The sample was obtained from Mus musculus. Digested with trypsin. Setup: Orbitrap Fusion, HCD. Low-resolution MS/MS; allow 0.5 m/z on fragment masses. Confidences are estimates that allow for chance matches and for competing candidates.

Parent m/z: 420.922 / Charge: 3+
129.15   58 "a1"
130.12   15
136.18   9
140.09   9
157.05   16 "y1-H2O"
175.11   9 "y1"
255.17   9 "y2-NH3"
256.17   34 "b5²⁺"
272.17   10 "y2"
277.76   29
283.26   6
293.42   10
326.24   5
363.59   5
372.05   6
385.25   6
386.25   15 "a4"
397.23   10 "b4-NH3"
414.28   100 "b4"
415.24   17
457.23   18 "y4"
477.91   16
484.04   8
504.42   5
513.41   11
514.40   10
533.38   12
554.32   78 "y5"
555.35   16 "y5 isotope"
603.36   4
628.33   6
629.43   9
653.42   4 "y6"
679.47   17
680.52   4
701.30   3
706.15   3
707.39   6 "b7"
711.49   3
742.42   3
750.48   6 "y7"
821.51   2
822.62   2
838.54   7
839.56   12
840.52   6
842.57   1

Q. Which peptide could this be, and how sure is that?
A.
- RASVPPVPGKPR (near certain)

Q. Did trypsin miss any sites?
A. 1, on the C-terminal side of R1.

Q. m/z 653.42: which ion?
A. The ion y6 gives the peak at m/z 653.42; it corresponds to the last 6 residues (VPGKPR), charge 1+.